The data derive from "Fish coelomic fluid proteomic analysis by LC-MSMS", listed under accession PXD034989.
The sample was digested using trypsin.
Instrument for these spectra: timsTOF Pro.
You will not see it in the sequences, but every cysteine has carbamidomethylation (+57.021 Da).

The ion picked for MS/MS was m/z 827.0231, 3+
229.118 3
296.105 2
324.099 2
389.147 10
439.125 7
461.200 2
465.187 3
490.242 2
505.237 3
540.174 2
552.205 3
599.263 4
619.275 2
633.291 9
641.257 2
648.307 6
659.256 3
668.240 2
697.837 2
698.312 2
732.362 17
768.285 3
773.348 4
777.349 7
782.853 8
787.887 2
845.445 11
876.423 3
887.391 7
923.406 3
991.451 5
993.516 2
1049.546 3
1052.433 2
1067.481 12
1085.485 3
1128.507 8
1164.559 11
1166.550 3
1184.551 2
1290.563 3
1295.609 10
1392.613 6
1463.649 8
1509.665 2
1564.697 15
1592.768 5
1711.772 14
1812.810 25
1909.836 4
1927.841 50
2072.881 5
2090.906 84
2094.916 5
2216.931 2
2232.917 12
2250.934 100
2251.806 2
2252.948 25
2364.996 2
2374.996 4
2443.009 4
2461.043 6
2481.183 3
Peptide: DLCYDTFTATYHDVGTEWER (confidence 0.99)
Modified residues: only the fixed ones
Calculated monoisotopic mass: 2478.0434 Da
Error: +1.6 ppm
Cleavages seen: 14 of 19
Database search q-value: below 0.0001
Order not shown by the fragments: D1-L2, T10-Y11, G15-T16, W18-R20
Peaks accounted for:
  229.12 b2
  296.11 int. CY-CO
  324.10 int. CY
  389.15 b3
  439.13 int. CYD
  490.24 y3
  540.17 int. CYDT
  552.21 b4
  619.28 y4
  768.29 b6
  777.35 y6
  782.85 y13++
  876.42 y7
  991.45 y8
  1128.51 y9
  1392.61 y11
  1463.65 y12
  1564.70 y13
  1711.77 y14
  1812.81 y15
  1909.84 y16-H2O
  1927.84 y16
  2072.88 y17-H2O
  2090.91 y17
  2232.92 y18-H2O
  2250.93 y18